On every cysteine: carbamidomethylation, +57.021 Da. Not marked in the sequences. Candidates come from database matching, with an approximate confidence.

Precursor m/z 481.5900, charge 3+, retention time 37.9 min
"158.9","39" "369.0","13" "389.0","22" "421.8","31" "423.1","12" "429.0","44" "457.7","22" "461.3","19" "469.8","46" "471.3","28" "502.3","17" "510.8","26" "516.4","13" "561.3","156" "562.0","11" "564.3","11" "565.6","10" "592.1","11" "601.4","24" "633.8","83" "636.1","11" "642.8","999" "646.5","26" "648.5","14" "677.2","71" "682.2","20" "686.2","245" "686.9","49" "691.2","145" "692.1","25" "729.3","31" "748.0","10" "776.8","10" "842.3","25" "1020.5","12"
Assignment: ASYTDEVLAAFKK (confidence 0.99)
Elemental formula: C66H103N15O21 | Mass error: +2.0 ppm | Explained intensity: 73% | Protein: Thiol:disulfide interchange protein-like protein (Amuc_0343, B2UMX6) | Protein's organism: Akkermansia muciniphila | Order taken from the database: D5-E6, L8-K13
Annotation: 158.9 (b2), 389.0 (y7++), 429.0 (y11+++), 510.8 (y9++), 561.3 (y10++), 633.8 (y11-H2O++), 642.8 (y11++), 677.2 (y6), 686.2 (y12++), 1020.5 (y9)

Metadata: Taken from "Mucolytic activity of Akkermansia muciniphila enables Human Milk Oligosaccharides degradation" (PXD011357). The biological material was derived from Akkermansia muciniphila ATCC BAA-835. Cell pellets lysed in SDS/DTT buffer by sonication; 40 µg protein run on a Bis-Tris gel, each lane cut into 3 slices, in-gel trypsin digestion; nLC-MS/MS on LTQ-Orbitrap XL, MaxQuant label-free quantification. Sample conditions: strain: Muc T (ATCC BAA-835); material: cells; genotype: wild type; medium: basal medium with 0.5% purified mucin; time: 15 h. Digestion was done with trypsin. Precursors were fragmented using CID. Fragment tolerance: 0.5 m/z.